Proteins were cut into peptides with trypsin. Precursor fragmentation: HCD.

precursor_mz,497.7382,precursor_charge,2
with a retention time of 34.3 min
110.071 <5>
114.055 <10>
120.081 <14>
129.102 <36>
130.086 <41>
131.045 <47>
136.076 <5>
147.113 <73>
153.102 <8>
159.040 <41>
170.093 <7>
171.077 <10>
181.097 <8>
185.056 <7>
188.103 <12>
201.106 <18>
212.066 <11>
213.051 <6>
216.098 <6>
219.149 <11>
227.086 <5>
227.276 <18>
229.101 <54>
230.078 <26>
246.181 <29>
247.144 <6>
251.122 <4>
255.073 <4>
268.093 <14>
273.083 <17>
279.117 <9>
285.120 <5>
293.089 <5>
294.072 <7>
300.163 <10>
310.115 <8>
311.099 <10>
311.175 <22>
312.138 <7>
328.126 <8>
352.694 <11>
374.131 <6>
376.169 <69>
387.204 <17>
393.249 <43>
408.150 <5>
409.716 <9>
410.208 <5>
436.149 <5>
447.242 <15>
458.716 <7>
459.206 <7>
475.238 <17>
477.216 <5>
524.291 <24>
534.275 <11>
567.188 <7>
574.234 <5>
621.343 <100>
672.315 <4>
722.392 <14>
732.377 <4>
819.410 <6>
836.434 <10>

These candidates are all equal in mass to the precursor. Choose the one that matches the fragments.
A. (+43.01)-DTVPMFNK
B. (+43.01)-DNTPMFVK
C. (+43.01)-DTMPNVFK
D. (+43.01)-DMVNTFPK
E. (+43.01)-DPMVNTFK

Option: B; peptide: (+43.01)-DNTPMFVK. Per candidate, the matched b and y ions number 3 for A, 11 for B, 4 for C, 3 for D and 3 for E.

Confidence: high, 90%
Assignments: 147.113 (y1 +K), 246.181 (y2 +V), 393.249 (y3 +F), 524.291 (y4 +M), 621.343 (y5 +P), 311.175 (y5^2+), 722.392 (y6 +T), 836.434 (y7 +N), 159.040 (b1 +(+43.01)-D), 273.083 (b2 +N), 374.131 (b3 +T), 129.102 (y1-H2O), 130.086 (y1-NH3), 352.694 (y6-H2O^2+), 819.410 (y7-NH3), 409.716 (y7-H2O^2+), 410.208 (y7-NH3^2+), 255.073 (b2-H2O), 131.045 (a1), 188.103 (int. NT-CO), 201.106 (int. PM-CO), 216.098 (int. NT), 219.149 (int. FV-CO), 229.101 (int. PM), 247.144 (int. FV), 251.122 (int. MF-CO), 279.117 (int. MF), 376.169 (int. PMF), 475.238 (int. PMFV), 477.216 (int. TPMF), 120.081 (immonium F)